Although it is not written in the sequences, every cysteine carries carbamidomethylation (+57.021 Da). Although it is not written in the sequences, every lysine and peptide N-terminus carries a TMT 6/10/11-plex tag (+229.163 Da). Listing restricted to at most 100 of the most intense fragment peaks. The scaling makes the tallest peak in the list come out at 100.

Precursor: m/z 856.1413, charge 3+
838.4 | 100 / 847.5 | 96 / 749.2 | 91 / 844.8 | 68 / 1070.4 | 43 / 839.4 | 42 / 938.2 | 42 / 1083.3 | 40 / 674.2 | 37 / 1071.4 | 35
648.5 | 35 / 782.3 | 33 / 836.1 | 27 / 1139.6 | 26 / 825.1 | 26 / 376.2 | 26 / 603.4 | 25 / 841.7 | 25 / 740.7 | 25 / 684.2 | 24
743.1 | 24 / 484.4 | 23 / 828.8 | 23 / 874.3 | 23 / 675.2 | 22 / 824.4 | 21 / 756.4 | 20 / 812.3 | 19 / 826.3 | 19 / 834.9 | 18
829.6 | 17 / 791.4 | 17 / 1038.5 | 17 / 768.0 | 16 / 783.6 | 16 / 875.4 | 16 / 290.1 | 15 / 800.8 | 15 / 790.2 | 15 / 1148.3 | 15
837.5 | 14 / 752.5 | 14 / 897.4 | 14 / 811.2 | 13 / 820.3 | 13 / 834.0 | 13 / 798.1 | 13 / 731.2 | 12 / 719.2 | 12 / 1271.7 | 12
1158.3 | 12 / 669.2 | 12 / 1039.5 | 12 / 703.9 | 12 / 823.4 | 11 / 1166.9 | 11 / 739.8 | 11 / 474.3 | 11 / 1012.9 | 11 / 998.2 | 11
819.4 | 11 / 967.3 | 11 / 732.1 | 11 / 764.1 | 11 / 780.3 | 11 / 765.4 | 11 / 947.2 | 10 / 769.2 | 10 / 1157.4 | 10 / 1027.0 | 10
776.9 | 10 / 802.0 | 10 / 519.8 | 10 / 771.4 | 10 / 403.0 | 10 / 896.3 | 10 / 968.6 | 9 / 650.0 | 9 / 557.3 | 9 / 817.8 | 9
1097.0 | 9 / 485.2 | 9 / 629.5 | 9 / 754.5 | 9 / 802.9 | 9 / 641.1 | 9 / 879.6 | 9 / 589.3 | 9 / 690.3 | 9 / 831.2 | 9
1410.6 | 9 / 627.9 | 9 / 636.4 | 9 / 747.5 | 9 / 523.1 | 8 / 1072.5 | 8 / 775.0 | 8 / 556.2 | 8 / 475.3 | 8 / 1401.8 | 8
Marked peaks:
290.1	y2
403.0	y3
474.3	y4
674.2	y6
874.3	y8
1070.4	y10
1157.4	y11
636.4	y12++
836.1	y16++
556.2	b3
669.2	b4
782.3	b5
1038.5	b8
648.5	b10++
749.2	b12++
897.4	b15++
947.2	b16++
938.2	b16-H2O++
875.4	y8 13C
1039.5	b8 13C
1071.4	y10 13C
Putative IDs:
1. VINIINAAQENSPVTVAEALDR (confident)
Modified residues: only the fixed ones
Chemical formula: C108[13C]4H189N30[15N]O37
Intensity explained: 27%
Bonds covered: 14 of 21
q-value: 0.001
Observed mass: 2565.402 Da
Order not fixed by the main ion series: V1-N3, Q9-E10, P13-V14, A17-E18, D21-R22

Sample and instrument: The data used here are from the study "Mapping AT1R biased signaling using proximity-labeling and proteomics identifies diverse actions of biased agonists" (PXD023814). Sample source (organism): Homo sapiens. Cleaved with trypsin. How were the ions fragmented? By CID. The fragment scans are low resolution (about ±0.5 m/z).